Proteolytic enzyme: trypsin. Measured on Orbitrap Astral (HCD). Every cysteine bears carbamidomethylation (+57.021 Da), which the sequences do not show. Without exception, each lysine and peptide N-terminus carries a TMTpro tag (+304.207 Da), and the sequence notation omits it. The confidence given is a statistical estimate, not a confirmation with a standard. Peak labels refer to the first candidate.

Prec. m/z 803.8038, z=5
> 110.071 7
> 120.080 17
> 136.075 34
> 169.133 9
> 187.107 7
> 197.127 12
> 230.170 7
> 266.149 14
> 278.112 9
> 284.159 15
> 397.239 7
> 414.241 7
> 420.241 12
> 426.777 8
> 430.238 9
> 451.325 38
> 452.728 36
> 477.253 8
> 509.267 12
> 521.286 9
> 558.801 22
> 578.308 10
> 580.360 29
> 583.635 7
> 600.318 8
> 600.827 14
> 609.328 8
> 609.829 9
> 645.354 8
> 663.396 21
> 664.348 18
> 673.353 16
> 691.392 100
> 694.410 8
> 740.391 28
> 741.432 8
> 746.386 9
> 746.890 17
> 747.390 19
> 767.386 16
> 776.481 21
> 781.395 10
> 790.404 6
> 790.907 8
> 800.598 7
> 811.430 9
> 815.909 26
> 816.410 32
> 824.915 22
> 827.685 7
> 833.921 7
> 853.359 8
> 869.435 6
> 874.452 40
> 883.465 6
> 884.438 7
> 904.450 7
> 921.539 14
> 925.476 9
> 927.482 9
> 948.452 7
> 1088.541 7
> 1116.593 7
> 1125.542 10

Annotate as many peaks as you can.
y1 +K at 451.325, y2 +E at 580.360, y3 +C at 740.391, y4 +A at 811.430, y5 +N at 925.476, y6 +Y at 1088.541, y17 2+ at 1125.542, b1 +D at 420.241, b4 +AFE at 767.386, b5 +H at 904.450, b5 2+ at 452.728, b6 2+ +I at 509.267, b7 +V at 1116.593, b7 2+ at 558.801, b8 2+ +T at 609.328, b9 2+ +Q at 673.353, b10 2+ +F at 746.890, b11 2+ +S at 790.404, b12 2+ +S at 833.921, b13 2+ +V at 883.465, b8-H2O 2+ at 600.318, b9-H2O 2+ at 664.348, b11-H2O 2+ at 781.395, b12-H2O 2+ at 824.915, b13-H2O 2+ at 874.452, int. VP-CO at 169.133, int. SV at 187.107, int. VP at 197.127, int. SVP-H2O at 266.149, int. YN at 278.112, int. SVP at 284.159, immonium H at 110.071, immonium F at 120.080, immonium Y at 136.075, b8 2+ M+1 at 609.829, b10 2+ M+1 at 747.390, b11 2+ M+1 at 790.907

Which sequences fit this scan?
DAFEHIVTQFSSVPVSVVSDSYDIYNACEK
Confidence in the match: confident, 99%

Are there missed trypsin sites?
Missed sites: 0.

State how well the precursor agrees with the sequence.
The expected m/z is 803.8044, making the error -0.7 ppm.